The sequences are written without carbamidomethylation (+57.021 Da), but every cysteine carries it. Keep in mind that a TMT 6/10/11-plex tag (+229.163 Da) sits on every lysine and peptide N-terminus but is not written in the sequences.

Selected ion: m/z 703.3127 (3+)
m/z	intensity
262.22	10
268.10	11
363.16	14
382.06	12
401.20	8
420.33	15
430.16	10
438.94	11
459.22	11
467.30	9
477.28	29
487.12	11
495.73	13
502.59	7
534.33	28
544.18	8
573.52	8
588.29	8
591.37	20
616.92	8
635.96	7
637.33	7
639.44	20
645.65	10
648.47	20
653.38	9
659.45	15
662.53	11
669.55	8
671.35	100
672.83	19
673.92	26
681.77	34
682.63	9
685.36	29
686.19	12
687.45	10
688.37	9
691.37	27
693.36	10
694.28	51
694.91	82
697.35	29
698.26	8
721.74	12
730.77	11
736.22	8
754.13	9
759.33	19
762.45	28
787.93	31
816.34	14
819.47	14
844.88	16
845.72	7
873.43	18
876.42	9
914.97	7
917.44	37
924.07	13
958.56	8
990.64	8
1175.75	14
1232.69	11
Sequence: YEMTYSGGGGGGGGGGGGGTSR
ID confidence: 0.99
Modifications: only the fixed ones | Calculated monoisotopic mass: 2106.9228 Da | Bond coverage: 14 of 21 | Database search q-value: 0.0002 | Source protein: Desmoplakin (Dsp, E9Q557) | Protein positions: 28-49 | Neutral mass: 2106.916 Da | Order not shown by the fragments: Y1-M3, T4-Y5, S6-G8, S21-R22
Identified fragments: 917.44 b5, 787.93 b16++, 697.35 p-H2O+++, 477.28 y5, 534.33 y6, 762.45 y10, 673.92 b12++, 591.37 y7, 648.47 y8, 759.33 b15++, 873.43 b19++, 844.88 b18++, 420.33 y4, 816.34 b17++, 363.16 y3, 819.47 y11, 1175.75 b9, 924.07 b20++, 495.73 y14++, 438.94 y12++, 1232.69 b10, 693.36 b13-H2O++, 645.65 b11++, 262.22 y2, 876.42 y12, 653.38 b3, 467.30 y13++, 990.64 y14, 401.20 y11-H2O++, 958.56 b21-H2O++, 914.97 b20-H2O++

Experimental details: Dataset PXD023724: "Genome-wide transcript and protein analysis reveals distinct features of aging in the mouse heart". Sample species: Mus musculus. The sample: strain: Diversity Outbred; material: heart; mixed in run: 10 mice of ages 6, 12 and 18 months, both sexes. Protease for the digest: trypsin. These are CID spectra acquired on Orbitrap Fusion. Low-resolution MS/MS; allow 0.5 m/z on fragment masses.